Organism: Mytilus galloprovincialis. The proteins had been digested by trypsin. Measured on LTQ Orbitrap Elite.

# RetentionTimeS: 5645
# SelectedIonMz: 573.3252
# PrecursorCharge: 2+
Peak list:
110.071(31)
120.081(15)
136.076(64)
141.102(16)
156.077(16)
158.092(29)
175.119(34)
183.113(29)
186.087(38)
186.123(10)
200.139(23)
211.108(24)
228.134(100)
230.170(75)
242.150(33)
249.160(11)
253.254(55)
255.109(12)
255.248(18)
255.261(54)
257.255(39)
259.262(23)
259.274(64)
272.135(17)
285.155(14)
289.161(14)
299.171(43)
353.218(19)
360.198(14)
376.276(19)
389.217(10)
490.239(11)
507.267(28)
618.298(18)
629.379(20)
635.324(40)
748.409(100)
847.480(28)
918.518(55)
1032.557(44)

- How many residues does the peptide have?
  Length: 10 residues.

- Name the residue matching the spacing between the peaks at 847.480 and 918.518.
  Delta = 71.038; match: alanine (A) (residue mass 71.037).

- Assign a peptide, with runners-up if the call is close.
  INAVLQFANR
Conf.: 99%

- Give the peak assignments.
  120.081: immonium F | 158.092: y1-NH3 | 175.119: y1 | 186.087: internal NA | 200.139: a2 | 211.108: b2-NH3 | 228.134: b2 | 242.150: internal LQ | 272.135: y2-NH3 | 285.155: internal NAV | 289.161: y2 | 299.171: b3 | 360.198: y3 | 389.217: internal LQF | 490.239: y4-NH3 | 507.267: y4 | 618.298: y5-NH3 | 635.324: y5 | 748.409: y6 | 847.480: y7 | 918.518: y8 | 1032.557: y9

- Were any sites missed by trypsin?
  None present.